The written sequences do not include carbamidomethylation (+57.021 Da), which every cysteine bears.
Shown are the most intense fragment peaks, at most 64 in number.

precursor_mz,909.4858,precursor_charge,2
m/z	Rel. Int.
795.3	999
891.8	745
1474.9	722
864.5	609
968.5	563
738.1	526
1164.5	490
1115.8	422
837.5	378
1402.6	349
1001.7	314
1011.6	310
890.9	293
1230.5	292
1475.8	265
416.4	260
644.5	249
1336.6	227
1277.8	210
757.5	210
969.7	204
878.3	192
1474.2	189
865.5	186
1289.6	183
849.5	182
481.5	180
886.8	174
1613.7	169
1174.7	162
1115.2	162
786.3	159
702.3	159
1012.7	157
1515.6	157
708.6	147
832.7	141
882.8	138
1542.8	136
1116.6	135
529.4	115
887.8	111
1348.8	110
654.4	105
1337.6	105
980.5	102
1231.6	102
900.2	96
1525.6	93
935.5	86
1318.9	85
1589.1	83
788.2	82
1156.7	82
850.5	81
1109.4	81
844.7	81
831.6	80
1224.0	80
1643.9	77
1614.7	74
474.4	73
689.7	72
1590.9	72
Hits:
1. VQLEALYDELDILQR | secure, 99%
Chemical formula: C81H132N20O27; Calculated monoisotopic mass: 1816.9571 Da; Intensity explained: 24%; Bond coverage: 11 of 14; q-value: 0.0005; Protein match: Calcium/calmodulin-dependent protein kinase I (CMK1, P27466); Organism: Saccharomyces cerevisiae; Order not shown by the fragments: V1-Q2, L3-E4, L13-Q14
Peak annotations: y3 at 416.4; y4 at 529.4; y5 at 644.5; b6 at 654.4; y6 at 757.5; y7 at 886.8; y7 M+1 at 887.8; y8 at 1001.7; b10-H2O at 1156.7; y9 at 1164.5; b10 at 1174.7; y10 at 1277.8; b11 at 1289.6; y11 at 1348.8; b12 at 1402.6; y13 at 1590.9; b14 at 1643.9

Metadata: The sample originates from Saccharomyces cerevisiae. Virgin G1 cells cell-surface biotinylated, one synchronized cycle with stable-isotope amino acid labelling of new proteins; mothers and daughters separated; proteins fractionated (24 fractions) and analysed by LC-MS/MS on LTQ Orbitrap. Experimental condition: run type: fraction series; material: mother cells; time: one synchronized cell cycle from virgin G1 cells; fraction: 2. The proteins underwent trypsin digestion. For these measurements the instrument was LTQ Orbitrap. Expect fragment mass errors of up to 0.5 m/z.